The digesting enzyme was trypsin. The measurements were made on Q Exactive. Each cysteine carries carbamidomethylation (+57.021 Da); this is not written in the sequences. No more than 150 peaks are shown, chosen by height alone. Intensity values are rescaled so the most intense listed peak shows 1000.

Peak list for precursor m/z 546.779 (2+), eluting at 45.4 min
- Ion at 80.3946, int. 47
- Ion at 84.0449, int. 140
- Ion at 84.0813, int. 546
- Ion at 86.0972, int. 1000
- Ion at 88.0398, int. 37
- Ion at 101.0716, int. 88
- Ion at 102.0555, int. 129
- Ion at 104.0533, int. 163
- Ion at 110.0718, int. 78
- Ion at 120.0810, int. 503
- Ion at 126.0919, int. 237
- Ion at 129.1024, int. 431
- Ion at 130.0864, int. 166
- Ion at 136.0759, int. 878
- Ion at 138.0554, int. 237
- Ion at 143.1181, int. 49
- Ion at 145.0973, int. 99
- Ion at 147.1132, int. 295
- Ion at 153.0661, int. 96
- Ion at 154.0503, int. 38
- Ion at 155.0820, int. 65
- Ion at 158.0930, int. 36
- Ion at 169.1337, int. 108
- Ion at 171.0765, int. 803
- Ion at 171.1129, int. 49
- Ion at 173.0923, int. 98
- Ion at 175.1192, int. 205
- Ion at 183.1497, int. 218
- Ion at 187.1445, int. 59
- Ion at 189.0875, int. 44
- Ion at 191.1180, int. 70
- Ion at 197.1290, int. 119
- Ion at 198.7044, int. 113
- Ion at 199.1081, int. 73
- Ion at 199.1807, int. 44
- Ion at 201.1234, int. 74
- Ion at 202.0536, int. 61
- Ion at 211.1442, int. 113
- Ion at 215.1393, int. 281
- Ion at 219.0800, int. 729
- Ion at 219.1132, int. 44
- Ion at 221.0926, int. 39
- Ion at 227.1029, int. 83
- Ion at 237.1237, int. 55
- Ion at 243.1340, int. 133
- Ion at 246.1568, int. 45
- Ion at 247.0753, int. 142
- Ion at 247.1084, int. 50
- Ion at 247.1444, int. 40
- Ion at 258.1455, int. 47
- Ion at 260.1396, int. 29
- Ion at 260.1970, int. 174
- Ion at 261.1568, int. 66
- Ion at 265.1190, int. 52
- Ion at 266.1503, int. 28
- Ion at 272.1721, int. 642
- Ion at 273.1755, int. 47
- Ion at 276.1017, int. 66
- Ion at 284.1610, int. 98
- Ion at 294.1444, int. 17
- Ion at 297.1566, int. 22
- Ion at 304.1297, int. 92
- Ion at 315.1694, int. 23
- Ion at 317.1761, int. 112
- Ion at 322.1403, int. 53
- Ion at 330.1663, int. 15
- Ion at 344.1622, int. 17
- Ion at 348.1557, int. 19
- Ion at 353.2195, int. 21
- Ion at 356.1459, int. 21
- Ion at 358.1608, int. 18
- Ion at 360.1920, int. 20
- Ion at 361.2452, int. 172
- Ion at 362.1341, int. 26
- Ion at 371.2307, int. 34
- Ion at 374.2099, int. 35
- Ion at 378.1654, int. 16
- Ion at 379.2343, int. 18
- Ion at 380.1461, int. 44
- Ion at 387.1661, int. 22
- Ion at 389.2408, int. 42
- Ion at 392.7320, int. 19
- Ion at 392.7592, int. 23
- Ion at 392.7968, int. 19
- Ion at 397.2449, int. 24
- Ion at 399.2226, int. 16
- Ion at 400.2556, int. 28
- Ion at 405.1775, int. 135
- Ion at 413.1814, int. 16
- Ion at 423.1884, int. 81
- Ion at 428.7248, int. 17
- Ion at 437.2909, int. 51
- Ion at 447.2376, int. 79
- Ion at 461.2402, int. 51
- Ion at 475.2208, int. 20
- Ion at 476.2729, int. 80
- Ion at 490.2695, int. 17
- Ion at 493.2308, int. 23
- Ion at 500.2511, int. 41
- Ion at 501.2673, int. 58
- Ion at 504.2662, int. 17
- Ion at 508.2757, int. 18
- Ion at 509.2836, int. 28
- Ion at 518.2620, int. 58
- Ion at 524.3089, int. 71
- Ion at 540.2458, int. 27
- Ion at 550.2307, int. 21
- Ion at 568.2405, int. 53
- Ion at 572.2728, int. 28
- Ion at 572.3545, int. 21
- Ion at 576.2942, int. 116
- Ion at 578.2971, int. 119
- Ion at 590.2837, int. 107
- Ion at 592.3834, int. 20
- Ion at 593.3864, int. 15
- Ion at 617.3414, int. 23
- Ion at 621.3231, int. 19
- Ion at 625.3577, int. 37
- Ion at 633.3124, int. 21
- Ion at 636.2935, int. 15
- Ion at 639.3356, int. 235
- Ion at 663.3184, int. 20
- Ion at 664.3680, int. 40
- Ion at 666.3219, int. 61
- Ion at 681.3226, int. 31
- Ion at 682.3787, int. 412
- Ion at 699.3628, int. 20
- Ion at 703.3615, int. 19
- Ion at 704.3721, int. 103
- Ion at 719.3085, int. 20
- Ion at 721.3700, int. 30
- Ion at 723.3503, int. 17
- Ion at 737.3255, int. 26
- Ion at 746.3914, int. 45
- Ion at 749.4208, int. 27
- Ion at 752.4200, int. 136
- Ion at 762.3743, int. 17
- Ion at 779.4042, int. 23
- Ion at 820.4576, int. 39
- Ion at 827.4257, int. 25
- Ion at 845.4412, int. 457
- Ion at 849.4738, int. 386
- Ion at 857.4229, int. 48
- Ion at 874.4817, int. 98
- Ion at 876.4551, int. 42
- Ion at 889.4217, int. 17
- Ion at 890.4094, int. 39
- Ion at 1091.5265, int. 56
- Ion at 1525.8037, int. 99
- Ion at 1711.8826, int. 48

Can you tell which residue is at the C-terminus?
K, that is, lysine.

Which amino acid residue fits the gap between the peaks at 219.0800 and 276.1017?
The interval measures 57.0217 and matches glycine (G), residue mass 57.0215.

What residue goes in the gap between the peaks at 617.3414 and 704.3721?
The spacing comes out at 87.0307. That corresponds to serine (S), residue mass 87.0320.

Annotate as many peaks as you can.
147.1132: y1 +K
261.1568: y2 +N
447.2376: y3 +W
617.3414: y5 +GI
704.3721: y6 +S
874.4817: y8 +GL
219.0800: b2 +AM(ox)
276.1017: b3 +G
129.1024: y1-H2O
130.0864: y1-NH3
155.0820: b2-CH4SO
84.0813: immonium K-NH3
86.0972: immonium L/I
104.0533: immonium M

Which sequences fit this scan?
AM(ox)GLSGIWNK
Assignment confidence: firm, 99%
Lower-ranked matches: nothing close
Probably co-isolated: IEPLYSEIK [z=2] - b2 243.1340, y2 260.1970, y3 389.2408, y4 476.2729, y5 639.3356, y6 752.4200, y7 849.4738